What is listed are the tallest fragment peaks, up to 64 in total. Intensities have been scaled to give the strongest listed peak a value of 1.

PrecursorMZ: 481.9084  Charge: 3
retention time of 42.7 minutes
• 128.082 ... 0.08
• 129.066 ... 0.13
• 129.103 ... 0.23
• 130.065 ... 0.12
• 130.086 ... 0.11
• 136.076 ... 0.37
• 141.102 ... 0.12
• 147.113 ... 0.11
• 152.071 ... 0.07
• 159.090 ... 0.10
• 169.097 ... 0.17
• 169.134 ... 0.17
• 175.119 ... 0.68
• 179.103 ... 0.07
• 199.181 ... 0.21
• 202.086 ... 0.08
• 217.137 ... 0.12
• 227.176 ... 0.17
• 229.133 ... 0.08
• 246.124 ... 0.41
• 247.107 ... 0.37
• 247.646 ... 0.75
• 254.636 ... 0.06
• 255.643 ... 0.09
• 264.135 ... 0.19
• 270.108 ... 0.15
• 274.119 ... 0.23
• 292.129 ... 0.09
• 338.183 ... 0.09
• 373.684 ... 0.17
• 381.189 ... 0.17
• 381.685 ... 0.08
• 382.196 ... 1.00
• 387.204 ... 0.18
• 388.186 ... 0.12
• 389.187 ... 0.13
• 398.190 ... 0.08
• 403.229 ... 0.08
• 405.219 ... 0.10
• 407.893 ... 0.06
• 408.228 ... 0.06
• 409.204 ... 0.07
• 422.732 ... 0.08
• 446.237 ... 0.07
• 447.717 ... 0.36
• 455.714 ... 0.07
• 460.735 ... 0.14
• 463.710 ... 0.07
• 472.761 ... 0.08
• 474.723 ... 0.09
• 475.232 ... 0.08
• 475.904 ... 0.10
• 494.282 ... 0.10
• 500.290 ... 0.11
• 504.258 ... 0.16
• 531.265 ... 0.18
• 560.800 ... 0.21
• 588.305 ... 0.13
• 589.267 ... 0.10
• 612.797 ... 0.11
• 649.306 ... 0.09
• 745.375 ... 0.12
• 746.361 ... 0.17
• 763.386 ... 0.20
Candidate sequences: {"QYLLM[Dioxidation]PGDYRR": "probable, 85%"}
Formula: C63H98N18O19S; Monoisotopic mass: 1442.6976 Da; Cleavages seen: 5 of 10; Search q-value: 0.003; Species: Homo sapiens; Measured neutral mass: 1442.703 Da; Order not shown by the fragments: Q1-Y2, P6-D8, Y9-R10
Interpreted peaks: y1 +R 175.119, y3 +YR 494.282, y3++ 247.646, y6 +PGD 763.386, y6++ 382.196, y7++ +M[Dioxidation] 463.710, b2 +QY 292.129, y5-NH3 649.306, y6-H2O 745.375, y6-NH3 746.361, y6-NH3++ 373.684, b2-H2O 274.119, b3-H2O 387.204, b3-NH3 388.186, b4-H2O 500.290, a2 264.135, precursor-H2O+++ 475.904, int(LL-CO) 199.181, int(LL) 227.176, int(PGD) 270.108, imm(Y) 136.076

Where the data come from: Derived from Homo sapiens. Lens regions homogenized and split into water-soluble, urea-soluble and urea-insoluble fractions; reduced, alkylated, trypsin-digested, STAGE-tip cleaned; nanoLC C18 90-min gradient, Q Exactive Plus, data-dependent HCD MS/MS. The sample was digested using trypsin. Fragmentation by HCD.